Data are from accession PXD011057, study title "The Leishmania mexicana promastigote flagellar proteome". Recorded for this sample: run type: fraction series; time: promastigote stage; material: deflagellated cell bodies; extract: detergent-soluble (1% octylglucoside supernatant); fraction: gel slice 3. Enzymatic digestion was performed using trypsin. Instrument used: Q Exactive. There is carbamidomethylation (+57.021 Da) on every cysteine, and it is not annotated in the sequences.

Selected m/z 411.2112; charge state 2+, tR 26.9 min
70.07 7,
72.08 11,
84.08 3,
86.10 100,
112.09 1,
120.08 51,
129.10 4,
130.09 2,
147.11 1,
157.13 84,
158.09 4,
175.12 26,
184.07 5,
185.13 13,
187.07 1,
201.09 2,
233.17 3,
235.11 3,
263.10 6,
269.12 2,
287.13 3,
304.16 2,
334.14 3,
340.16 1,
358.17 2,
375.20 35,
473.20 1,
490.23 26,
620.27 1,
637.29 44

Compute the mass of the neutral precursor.
The neutral mass is 820.408 Da, from (m/z − 1.00728) × 2.

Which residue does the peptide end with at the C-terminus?
The residue is arginine (R).

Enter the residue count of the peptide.
Residue count: 7.

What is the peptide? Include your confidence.
ALFDAER
Assignment confidence: 0.99

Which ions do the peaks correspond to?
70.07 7 ?,
72.08 11 ?,
84.08 3 ?,
86.10 100 imm L/I,
112.09 1 imm R-NH3,
120.08 51 imm F,
129.10 4 ?,
130.09 2 ?,
147.11 1 ?,
157.13 84 a2,
158.09 4 y1-NH3,
175.12 26 y1,
184.07 5 ?,
185.13 13 b2,
187.07 1 int(DA),
201.09 2 int(AE),
233.17 3 ?,
235.11 3 int(FD-CO),
263.10 6 int(FD),
269.12 2 ?,
287.13 3 y2-NH3,
304.16 2 y2,
334.14 3 int(FDA),
340.16 1 ?,
358.17 2 y3-NH3,
375.20 35 y3,
473.20 1 y4-NH3,
490.23 26 y4,
620.27 1 y5-NH3,
637.29 44 y5

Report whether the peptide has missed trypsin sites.
Zero missed sites.

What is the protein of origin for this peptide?
5-methyltetrahydropteroyltriglutamate--homocysteine S-methyltransferase (LMXM_30_0010, E9B1E9), residues 156 to 162.

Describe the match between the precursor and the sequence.
Compared with the calculated m/z (411.2112), the error amounts to -0.1 ppm.